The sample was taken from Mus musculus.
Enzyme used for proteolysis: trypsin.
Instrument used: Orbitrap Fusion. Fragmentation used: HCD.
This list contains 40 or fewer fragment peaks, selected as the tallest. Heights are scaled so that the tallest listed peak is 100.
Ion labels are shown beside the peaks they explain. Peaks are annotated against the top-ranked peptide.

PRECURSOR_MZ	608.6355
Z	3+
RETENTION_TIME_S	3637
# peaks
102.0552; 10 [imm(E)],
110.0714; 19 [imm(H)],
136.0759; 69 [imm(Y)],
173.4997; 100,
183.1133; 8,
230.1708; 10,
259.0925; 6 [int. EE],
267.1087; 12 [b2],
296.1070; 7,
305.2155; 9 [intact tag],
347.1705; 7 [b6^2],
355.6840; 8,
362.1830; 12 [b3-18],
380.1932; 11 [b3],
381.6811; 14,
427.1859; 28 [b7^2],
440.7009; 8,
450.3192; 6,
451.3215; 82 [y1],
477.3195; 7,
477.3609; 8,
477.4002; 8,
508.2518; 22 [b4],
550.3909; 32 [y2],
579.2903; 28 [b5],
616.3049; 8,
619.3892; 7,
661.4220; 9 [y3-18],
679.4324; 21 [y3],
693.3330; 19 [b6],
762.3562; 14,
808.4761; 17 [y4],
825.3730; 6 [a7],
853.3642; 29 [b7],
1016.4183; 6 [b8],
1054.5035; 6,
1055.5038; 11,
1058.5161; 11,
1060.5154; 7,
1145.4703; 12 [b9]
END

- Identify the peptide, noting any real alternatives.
  HELQANC[+57.0215]YEEVK[+304.2071] [very strong, 99%]